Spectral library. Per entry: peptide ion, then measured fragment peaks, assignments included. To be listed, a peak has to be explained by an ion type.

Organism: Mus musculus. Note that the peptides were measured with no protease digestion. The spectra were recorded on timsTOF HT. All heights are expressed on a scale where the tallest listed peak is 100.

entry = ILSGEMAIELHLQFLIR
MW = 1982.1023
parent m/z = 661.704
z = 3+
463.784   27 "y7++"
575.847   32 "y9-H2O++"
584.843   25 "y9++"
676.906   29 "y11++"
742.425   25 "y12++"
789.501   29 "y6"
835.453   33 "y14++"
878.978   100 "y15++"
926.572   24 "y7"
935.521   21 "y16++"
1039.633   29 "y8"
Confidence: 0.90

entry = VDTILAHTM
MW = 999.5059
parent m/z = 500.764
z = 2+
298.137   95 "b3-H2O"
370.158   51 "y3-H2O"
388.165   100 "y3"
441.189   30 "y4-H2O"
442.213   22 "y8-H2O++"
459.200   26 "y4"
572.289   74 "y5"
667.365   27 "y6-H2O"
685.377   50 "y6"
786.421   97 "y7"
901.449   68 "y8"
Confidence: 0.99